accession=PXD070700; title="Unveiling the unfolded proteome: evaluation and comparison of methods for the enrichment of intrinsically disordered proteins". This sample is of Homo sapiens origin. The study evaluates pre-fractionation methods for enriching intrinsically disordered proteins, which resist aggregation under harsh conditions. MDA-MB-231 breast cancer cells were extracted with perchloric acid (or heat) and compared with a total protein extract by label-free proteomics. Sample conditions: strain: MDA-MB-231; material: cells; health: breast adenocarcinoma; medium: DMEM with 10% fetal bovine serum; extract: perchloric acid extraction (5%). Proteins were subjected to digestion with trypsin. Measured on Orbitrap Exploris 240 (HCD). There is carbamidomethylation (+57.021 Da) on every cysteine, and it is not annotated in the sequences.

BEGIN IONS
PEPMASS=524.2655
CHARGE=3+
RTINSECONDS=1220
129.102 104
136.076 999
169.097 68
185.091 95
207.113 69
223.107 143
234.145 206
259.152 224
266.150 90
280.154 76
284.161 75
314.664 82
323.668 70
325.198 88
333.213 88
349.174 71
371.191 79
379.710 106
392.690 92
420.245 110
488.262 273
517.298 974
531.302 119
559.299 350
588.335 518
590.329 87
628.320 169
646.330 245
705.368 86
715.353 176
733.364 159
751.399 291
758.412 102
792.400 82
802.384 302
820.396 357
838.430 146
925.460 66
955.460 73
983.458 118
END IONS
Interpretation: RPAYASSSYAPSVSK
Confidence in the match: 0.99
Next best: nothing close
Error: -2.6 ppm | Explained intensity: 91% | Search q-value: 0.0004 | Measured neutral mass: 1569.775 Da
Labelled peaks:
| m/z | ion |
|---|---|
| 129.102 | y1-H2O |
| 136.076 | immonium Y |
| 169.097 | internal PA |
| 185.091 | internal PS |
| 234.145 | y2 |
| 259.152 | y5²⁺ |
| 266.150 | internal PSV-H2O |
| 280.154 | b5²⁺ |
| 284.161 | internal PSV |
| 314.664 | b6-H2O²⁺ |
| 323.668 | b6²⁺ |
| 325.198 | b3 |
| 333.213 | y3 |
| 371.191 | internal PSVS |
| 420.245 | y4 |
| 488.262 | b4 |
| 517.298 | y5 |
| 531.302 | a5 |
| 559.299 | b5 |
| 588.335 | y6 |
| 628.320 | b6-H2O |
| 646.330 | b6 |
| 705.368 | a7 |
| 715.353 | b7-H2O |
| 733.364 | b7 |
| 751.399 | y7 |
| 792.400 | a8 |
| 802.384 | b8-H2O |
| 820.396 | b8 |
| 838.430 | y8 |
| 925.460 | y9 |
| 955.460 | a9 |
| 983.458 | b9 |